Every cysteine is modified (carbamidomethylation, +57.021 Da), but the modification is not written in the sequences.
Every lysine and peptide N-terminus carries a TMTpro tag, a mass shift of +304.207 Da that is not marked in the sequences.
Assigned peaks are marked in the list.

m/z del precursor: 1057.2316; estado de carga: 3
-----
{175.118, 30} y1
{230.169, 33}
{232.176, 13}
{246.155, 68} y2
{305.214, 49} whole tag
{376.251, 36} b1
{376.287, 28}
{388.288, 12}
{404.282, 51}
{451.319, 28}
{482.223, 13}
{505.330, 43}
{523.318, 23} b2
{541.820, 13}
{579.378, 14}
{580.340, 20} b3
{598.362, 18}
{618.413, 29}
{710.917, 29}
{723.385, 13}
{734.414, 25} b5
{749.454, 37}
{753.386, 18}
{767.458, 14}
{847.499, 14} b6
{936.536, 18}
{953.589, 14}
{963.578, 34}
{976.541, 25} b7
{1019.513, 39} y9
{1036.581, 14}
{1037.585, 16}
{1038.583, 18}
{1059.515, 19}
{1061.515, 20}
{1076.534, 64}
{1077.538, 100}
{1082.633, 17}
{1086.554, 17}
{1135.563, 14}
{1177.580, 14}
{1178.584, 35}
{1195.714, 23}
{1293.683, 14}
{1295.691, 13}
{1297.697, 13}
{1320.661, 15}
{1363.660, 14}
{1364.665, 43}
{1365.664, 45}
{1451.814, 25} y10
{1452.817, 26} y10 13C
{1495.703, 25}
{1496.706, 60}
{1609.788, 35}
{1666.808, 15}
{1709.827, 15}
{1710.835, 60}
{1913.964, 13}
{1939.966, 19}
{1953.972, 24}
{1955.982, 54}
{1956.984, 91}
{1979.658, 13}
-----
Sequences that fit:
  AFGPGLEPTGCIVDKPAEFTIDAR (confidence 0.90)
Elemental formula: C130[13C]14H227N31[15N]4O42S; Error: -1.4 ppm; Cleavages seen: 10 of 23; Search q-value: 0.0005; Protein: Filamin-C (FLNC, Q14315); Protein's organism: Homo sapiens

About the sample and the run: The sample originates from Homo sapiens. Recorded for this sample: strain: IMR-90; material: lung fibroblast culture supernatant (secretome); method: TMT multiplexed, Orbitrap Fusion Lumos; extract: tryptic peptides. Digestion was done with trypsin.